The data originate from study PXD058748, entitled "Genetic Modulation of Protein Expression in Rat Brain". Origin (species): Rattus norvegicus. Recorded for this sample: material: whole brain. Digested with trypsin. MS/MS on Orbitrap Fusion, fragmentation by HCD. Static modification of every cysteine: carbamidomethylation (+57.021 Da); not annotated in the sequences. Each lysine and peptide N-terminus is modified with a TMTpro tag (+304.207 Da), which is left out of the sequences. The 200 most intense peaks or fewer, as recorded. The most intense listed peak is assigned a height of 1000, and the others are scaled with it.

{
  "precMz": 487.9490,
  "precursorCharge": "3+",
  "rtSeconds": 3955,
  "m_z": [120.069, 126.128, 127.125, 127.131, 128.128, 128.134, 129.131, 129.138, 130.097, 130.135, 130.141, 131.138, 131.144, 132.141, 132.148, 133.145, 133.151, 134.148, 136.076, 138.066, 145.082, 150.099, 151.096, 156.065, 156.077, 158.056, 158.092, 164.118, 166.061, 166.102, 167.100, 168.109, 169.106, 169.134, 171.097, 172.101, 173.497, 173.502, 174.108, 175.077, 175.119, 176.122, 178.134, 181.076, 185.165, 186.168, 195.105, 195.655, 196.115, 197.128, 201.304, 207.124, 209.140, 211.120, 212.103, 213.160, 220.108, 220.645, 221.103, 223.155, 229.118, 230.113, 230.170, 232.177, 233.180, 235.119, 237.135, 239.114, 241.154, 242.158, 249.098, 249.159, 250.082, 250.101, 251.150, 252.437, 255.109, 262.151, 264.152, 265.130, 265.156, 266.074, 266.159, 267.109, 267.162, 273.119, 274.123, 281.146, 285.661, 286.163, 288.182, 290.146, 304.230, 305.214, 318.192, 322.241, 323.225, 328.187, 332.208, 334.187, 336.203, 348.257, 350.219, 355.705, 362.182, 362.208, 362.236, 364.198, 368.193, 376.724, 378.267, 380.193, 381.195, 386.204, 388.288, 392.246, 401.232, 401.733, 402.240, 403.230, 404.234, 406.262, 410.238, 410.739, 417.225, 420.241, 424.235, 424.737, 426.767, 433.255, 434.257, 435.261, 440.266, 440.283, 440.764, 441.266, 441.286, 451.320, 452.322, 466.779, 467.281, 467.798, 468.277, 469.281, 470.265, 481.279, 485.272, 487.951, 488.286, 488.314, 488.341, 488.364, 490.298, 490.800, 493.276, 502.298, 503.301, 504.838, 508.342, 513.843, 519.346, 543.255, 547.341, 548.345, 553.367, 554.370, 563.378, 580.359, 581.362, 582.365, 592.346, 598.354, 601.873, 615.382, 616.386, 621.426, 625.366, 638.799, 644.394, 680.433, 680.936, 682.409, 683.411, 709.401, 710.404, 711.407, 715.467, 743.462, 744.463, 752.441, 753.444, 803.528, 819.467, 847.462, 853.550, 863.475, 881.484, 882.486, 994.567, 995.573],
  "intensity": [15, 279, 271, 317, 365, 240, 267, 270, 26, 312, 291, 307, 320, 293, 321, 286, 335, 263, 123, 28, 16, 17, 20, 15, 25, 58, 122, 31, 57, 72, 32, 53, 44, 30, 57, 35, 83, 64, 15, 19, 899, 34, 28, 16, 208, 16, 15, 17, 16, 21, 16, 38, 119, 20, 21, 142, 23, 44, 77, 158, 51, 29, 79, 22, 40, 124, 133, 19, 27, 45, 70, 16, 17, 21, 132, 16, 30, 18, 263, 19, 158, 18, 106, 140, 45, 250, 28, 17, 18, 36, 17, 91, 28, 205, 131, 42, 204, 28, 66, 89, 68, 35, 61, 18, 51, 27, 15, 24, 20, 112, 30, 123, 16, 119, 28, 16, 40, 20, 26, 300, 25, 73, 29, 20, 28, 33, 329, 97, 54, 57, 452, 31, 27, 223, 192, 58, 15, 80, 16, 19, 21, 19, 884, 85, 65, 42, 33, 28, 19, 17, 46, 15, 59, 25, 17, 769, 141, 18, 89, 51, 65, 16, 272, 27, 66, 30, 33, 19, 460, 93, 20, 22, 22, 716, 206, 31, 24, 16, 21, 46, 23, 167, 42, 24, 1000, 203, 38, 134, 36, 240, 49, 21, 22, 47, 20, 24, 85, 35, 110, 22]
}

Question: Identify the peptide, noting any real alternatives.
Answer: {"YLEHLVIDR": 0.99}

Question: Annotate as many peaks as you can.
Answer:
126.128,reporter ion
127.125,reporter ion
127.131,reporter ion
128.128,reporter ion
128.134,reporter ion
129.131,reporter ion
129.138,reporter ion
130.135,reporter ion
130.141,reporter ion
131.138,reporter ion
131.144,reporter ion
132.141,reporter ion
132.148,reporter ion
133.145,reporter ion
133.151,reporter ion
134.148,reporter ion
136.076,imm Y
158.092,y1-NH3
175.119,y1
176.122,y1 isotope
185.165,internal LV-CO
186.168,internal LV-CO isotope
213.160,internal LV
223.155,internal HL-CO
229.118,internal ID
239.114,internal EH-CO
249.098,internal EH-H2O
250.101,internal EH-H2O isotope
251.150,internal HL
267.109,internal EH
273.119,y2-NH3
274.123,y2-NH3 isotope
290.146,y2
305.214,intact tag
328.187,internal VID
350.219,internal HLV
362.182,internal LEH-H2O
376.724,y6 2+
380.193,internal LEH
381.195,internal LEH isotope
386.204,y3-NH3
403.230,y3
404.234,y3 isotope
424.235,b4 2+
424.737,b4 2+ isotope
440.283,a1
441.286,a1 isotope
468.277,b1
469.281,b1 isotope
485.272,y4-NH3
487.951,p 3+
488.286,p 3+ isotope
493.276,internal LEHL
502.298,y4
503.301,y4 isotope
553.367,a2
554.370,a2 isotope
581.362,b2
582.365,b2 isotope
598.354,y5-NH3
615.382,y5
616.386,y5 isotope
682.409,a3
683.411,a3 isotope
710.404,b3
711.407,b3 isotope
752.441,y6
753.444,y6 isotope
819.467,a4
847.462,b4
863.475,y7-H2O
881.484,y7
882.486,y7 isotope
994.567,y8
995.573,y8 isotope